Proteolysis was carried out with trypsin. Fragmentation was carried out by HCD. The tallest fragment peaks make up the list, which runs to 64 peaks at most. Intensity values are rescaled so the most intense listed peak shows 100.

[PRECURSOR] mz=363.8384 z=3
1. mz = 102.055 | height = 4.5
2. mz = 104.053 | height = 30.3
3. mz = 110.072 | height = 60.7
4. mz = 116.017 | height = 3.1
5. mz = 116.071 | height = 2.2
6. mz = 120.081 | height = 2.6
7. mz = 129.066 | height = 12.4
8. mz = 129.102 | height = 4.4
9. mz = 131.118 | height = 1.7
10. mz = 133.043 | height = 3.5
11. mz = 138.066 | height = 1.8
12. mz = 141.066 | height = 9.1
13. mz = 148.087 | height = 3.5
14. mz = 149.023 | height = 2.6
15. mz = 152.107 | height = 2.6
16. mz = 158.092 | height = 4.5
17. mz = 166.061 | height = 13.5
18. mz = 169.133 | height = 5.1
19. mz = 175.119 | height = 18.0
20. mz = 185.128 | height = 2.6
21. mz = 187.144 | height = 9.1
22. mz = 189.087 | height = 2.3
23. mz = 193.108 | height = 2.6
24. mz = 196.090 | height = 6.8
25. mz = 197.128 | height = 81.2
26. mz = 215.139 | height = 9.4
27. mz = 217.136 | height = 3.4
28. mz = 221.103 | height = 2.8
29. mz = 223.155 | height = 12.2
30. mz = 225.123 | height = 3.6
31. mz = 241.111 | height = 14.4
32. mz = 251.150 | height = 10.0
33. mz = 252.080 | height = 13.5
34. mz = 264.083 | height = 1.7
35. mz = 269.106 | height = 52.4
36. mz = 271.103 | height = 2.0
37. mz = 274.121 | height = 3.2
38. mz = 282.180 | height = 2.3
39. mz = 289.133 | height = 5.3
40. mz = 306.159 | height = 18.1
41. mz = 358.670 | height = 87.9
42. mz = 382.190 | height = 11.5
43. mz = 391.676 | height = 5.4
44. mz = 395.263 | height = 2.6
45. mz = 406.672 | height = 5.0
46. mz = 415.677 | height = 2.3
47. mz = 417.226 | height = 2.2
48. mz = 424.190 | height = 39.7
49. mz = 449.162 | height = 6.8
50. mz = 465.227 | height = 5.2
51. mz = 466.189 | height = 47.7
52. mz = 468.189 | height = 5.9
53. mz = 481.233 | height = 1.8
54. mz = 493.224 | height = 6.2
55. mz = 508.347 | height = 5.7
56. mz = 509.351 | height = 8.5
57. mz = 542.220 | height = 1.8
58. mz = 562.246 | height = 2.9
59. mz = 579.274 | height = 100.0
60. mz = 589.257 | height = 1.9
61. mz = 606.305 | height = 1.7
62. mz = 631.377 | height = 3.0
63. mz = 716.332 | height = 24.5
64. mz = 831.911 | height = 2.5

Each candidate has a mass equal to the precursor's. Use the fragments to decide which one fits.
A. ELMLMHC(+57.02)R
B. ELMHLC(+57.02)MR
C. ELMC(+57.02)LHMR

B, namely ELMHLC(+57.02)MR. The matched b and y ions number 4 for A, 7 for B and 5 for C.

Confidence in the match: 0.99
Peak identities: a1 (102.055), immonium M (104.053), immonium H (110.072), immonium C(cam) (133.043), y1-NH3 (158.092), y1 (175.119), a2 (215.139), internal HL-CO (223.155), b2-H2O (225.123), internal MH-CO (241.111), internal HL (251.150), internal MH (269.106), internal LC(+57.02) (274.121), y2-NH3 (289.133), y2 (306.159), y5++ (358.670), internal LMH (382.190), y6-NH3++ (415.677), y6++ (424.190), y3-NH3 (449.162), y3 (466.189), b4-H2O (493.224), internal MHLC(+57.02) (542.220), y4-NH3 (562.246), y4 (579.274), b5-H2O (606.305), y5 (716.332)